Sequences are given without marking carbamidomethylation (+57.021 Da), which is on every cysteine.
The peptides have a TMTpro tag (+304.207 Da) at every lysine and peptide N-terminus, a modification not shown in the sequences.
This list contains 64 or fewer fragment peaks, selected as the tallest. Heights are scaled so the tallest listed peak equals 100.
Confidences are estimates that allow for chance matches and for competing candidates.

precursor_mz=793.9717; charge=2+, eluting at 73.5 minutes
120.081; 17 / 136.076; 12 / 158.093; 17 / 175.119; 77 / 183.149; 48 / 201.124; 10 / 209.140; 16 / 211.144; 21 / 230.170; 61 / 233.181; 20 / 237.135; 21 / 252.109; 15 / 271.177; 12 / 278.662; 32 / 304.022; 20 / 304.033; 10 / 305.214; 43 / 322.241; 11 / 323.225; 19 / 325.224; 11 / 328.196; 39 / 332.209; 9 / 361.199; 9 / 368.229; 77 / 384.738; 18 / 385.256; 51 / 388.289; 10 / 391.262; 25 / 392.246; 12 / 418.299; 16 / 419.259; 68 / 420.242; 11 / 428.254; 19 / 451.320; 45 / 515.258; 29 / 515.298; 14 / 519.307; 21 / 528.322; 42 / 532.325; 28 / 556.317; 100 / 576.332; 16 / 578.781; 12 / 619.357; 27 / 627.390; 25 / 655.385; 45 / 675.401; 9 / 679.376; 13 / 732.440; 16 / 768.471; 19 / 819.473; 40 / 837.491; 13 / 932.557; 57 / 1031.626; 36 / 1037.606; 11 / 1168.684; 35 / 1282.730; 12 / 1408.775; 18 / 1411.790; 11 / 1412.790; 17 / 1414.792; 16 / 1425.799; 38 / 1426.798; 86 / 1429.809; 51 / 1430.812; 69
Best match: NHVLSLSFPIR
Match confidence: confident
Chemical formula: C67[13C]7H120N18[15N]2O18 | Calculated mass: 1585.9265 Da | Intensity explained: 56% | Backbone bonds with an ion: 9 of 10 | Protein match: Glutamate dehydrogenase 1, mitochondrial (Glud1, P10860) | Precursor neutral mass: 1585.929 Da | Order taken from the database: P9-I10
Peak labels:
120.081; 17 imm. F / 136.076; 12 none / 158.093; 17 y(1)-NH3 / 175.119; 77 y(1) / 183.149; 48 int(PI-CO) / 201.124; 10 int(LS) / 209.140; 16 int(HV-CO) / 211.144; 21 int(PI) / 230.170; 61 none / 233.181; 20 none / 237.135; 21 int(HV) / 252.109; 15 none / 271.177; 12 y(2)-NH3 / 278.662; 32 none / 304.022; 20 none / 304.033; 10 none / 305.214; 43 cleaved tag / 322.241; 11 none / 323.225; 19 none / 325.224; 11 none / 328.196; 39 none / 332.209; 9 none / 361.199; 9 none / 368.229; 77 y(3)-NH3 / 384.738; 18 none / 385.256; 51 y(3) / 388.289; 10 none / 391.262; 25 a(1) / 392.246; 12 none / 418.299; 16 none / 419.259; 68 b(1) / 420.242; 11 none / 428.254; 19 b(5)^2+ / 451.320; 45 none / 515.258; 29 none / 515.298; 14 y(4)-NH3 / 519.307; 21 b(7)-H2O^2+ / 528.322; 42 none / 532.325; 28 y(4) / 556.317; 100 b(2) / 576.332; 16 y(10)-NH3^2+ / 578.781; 12 none / 619.357; 27 y(5) / 627.390; 25 a(3) / 655.385; 45 b(3) / 675.401; 9 none / 679.376; 13 none / 732.440; 16 y(6) / 768.471; 19 b(4) / 819.473; 40 y(7) / 837.491; 13 b(5)-H2O / 932.557; 57 y(8) / 1031.626; 36 y(9) / 1037.606; 11 b(7)-H2O / 1168.684; 35 y(10) / 1282.730; 12 none / 1408.775; 18 none / 1411.790; 11 none / 1412.790; 17 none / 1414.792; 16 none / 1425.799; 38 none / 1426.798; 86 none / 1429.809; 51 none / 1430.812; 69 none

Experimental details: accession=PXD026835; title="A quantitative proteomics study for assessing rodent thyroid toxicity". The sample was obtained from Rattus norvegicus. Sample conditions: strain: Wistar (RjHan:WI), male; material: liver; fraction: 1. The protease used was trypsin. The spectra come from Q Exactive HF, and fragmentation was by HCD.